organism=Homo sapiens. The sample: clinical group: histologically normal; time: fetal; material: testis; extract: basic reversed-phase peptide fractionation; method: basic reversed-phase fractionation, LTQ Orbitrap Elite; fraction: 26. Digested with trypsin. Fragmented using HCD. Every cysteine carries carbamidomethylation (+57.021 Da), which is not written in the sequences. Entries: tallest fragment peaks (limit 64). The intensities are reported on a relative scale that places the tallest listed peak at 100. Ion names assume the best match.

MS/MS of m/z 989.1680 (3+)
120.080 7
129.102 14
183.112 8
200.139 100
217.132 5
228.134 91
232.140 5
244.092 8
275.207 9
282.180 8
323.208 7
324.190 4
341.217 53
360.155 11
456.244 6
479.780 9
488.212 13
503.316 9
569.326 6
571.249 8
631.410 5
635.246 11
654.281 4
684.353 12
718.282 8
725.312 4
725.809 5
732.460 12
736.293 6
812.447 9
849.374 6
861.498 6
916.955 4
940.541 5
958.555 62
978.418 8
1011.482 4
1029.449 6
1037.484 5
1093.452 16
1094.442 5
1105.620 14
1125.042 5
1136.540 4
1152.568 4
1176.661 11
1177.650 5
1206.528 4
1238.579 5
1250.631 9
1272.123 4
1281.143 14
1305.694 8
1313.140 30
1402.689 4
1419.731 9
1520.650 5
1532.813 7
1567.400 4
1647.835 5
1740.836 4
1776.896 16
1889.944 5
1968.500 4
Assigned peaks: 275.207: y2, 503.316: y4, 631.410: y5, 732.460: y6, 861.498: y7, 958.555: y8, 479.780: y8^2, 1105.620: y9, 1176.661: y10, 1305.694: y11, 1419.731: y12, 1532.813: y13, 1647.835: y14, 1776.896: y15, 1313.140: y22^2, 228.134: b2, 341.217: b3, 129.102: y1-H2O, 940.541: y8-H2O, 1125.042: y19-NH3^2, 1281.143: y22-CH4SO^2, 323.208: b3-H2O, 324.190: b3-NH3, 200.139: a2, 244.092: int DQ, 360.155: int PFD, 456.244: int PETK, 488.212: int PFDQ, 569.326: int PETKL, 635.246: int PFDQM[+15.9949], 684.353: int PETKLD, 736.293: int PFDQM[+15.9949]T, 120.080: immonium F
Candidate sequences:
- NLIPFDQM[+15.9949]TIEDLNEAFPETKLDKK (confident)
Modified residues: oxidation on M8; Matched intensity: 76%